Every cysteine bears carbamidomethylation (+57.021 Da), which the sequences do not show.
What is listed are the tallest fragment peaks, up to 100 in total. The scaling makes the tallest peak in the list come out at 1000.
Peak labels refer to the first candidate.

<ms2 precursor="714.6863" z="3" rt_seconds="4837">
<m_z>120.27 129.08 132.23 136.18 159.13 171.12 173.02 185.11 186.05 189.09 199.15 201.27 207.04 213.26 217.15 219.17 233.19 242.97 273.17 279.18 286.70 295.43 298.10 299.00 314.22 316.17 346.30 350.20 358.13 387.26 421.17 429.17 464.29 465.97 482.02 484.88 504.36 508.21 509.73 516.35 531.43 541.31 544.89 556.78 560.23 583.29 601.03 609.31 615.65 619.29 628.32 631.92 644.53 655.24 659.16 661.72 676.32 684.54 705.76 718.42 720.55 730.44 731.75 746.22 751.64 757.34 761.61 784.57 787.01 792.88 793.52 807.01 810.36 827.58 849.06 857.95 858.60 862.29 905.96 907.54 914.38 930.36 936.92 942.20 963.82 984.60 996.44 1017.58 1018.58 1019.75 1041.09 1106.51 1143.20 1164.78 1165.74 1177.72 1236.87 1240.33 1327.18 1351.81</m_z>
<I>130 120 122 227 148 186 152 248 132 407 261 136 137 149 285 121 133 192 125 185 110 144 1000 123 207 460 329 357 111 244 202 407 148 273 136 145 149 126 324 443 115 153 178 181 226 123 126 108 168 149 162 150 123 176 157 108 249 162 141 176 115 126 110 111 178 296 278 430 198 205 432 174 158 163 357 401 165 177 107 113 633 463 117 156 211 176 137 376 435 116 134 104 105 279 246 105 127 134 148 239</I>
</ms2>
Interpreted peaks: 129.08 [y1-H2O]; 136.18 [Y immonium]; 189.09 [a2]; 217.15 [b2]; 298.10 [b3-H2O]; 316.17 [b3]; 346.30 [y3]; 429.17 [b4]; 465.97 [y9²⁺]; 509.73 [y10²⁺]; 516.35 [y5]; 583.29 [y11²⁺]; 655.24 [b12²⁺]; 676.32 [y13²⁺ or y19³⁺]; 718.42 [y7]; 757.34 [y14²⁺]; 792.88 [y15²⁺]; 914.38 [y17²⁺]; 930.36 [y9]; 963.82 [y18²⁺]; 1017.58 [y10]
Interpretation: DTVLEAYDAFSPDMAGIAKK 0.99
Mods: none
Monoisotopic mass: 2141.0351 Da
Mass error: +0.9 ppm
Order taken from the database: D1-T2, Y7-A9, M14-A15, G16-I17, A18-K20

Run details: Origin (species): Methylorubrum extorquens PA1. Sample conditions: strain: PA1; material: bacterial cells. Digestion enzyme: trypsin. Fragmentation by HCD; spectra measured on Orbitrap Fusion. MS2 resolution: low (0.5 m/z tolerance).